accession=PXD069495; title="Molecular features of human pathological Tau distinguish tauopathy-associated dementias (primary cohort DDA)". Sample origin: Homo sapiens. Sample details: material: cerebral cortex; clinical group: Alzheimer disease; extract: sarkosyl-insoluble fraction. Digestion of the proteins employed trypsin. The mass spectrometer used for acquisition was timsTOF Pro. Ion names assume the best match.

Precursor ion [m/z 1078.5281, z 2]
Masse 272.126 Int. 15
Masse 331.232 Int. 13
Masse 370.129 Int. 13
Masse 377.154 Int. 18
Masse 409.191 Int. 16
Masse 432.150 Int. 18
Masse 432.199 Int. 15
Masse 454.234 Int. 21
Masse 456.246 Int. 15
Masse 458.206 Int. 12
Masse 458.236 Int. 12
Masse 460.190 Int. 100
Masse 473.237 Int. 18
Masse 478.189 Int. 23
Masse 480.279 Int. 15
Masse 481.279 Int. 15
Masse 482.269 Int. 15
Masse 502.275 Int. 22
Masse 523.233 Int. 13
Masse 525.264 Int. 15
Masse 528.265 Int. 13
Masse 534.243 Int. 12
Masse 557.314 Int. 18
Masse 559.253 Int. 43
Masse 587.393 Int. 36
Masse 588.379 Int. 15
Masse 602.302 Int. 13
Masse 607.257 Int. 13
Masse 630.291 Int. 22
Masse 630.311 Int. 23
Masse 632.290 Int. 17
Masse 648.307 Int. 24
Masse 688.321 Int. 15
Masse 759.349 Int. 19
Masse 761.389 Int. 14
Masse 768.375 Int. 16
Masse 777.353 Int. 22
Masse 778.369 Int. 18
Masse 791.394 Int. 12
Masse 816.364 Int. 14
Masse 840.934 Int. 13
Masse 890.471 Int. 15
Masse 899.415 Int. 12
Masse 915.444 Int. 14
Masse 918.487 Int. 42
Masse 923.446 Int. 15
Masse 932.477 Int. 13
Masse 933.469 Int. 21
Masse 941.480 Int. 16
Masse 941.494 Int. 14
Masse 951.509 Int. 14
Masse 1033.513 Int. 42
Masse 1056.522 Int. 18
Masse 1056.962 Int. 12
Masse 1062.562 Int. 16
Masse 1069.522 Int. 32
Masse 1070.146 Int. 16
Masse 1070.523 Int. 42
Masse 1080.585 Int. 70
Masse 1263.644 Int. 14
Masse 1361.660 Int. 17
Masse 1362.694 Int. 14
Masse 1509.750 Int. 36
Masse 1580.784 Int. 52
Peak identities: 460.19 (b4-18), 559.25 (b5-18), 1033.51 (y10), 918.49 (y9), 587.39 (y6), 1069.52 (p-18^2+), 648.31 (b6), 478.19 (b4), 630.29 (b6-18), 777.35 (b7-18), 377.15 (b3), 890.47 (y17^2+), 331.23 (y3), 932.48 (y18-17^2+)
Potential peptides: {"TC(pam)TTVAFTQVN(deam)SEDKGALAK": 0.65}